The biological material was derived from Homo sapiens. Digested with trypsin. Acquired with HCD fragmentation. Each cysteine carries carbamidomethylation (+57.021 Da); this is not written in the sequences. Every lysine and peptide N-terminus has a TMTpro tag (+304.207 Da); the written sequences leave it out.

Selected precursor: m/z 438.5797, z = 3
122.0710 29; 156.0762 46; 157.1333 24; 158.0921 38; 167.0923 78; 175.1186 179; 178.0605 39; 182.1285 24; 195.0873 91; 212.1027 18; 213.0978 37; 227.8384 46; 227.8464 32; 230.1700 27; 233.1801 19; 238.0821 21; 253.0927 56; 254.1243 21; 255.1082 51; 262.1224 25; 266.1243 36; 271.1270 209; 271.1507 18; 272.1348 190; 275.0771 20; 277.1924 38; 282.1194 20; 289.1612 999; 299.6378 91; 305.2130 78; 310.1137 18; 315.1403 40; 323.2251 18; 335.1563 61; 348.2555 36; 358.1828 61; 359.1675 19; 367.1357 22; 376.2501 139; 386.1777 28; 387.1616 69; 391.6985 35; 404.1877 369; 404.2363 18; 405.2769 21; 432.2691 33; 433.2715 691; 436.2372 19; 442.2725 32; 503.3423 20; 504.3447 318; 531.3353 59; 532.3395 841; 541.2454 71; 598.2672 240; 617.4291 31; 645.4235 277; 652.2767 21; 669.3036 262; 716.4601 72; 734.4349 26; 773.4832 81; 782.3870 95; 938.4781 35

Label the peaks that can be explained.
y1 175.1186
y2 289.1612
y3 404.1877
y4 541.2454
y4(2+) 271.1270
y5 598.2672
y5(2+) 299.6378
y6 669.3036
y6(2+) 335.1563
y7 782.3870
y7(2+) 391.6985
y9 938.4781
b1 376.2501
b2 433.2715
b3 532.3395
b4 645.4235
b5 716.4601
b6 773.4832
y1-17 158.0921
y2-18 271.1507
y2-17 272.1348
y3-18 386.1777
y3-17 387.1616
y4-18(2+) 262.1224
y6-17 652.2767
a1 348.2555
a2 405.2769
a3 504.3447
a4 617.4291
int(GH-28) 167.0923
int(GH) 195.0873
int(HD) 253.0927
int(AGH) 266.1243
int(GHD) 310.1137
int(HDN) 367.1357
intact tag 305.2130

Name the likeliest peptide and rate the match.
AGVLAGHDNR
Probability correct: 99%
Lower-ranked matches: none

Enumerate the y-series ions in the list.
y1, y2, y3, y4, y5, y6, y7 and y9.

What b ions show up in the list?
b1, b2, b3, b4, b5 and b6.

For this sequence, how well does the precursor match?
m/z calculated: 438.5797. Resulting error: 0.0 ppm.

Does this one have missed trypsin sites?
No missed cleavages.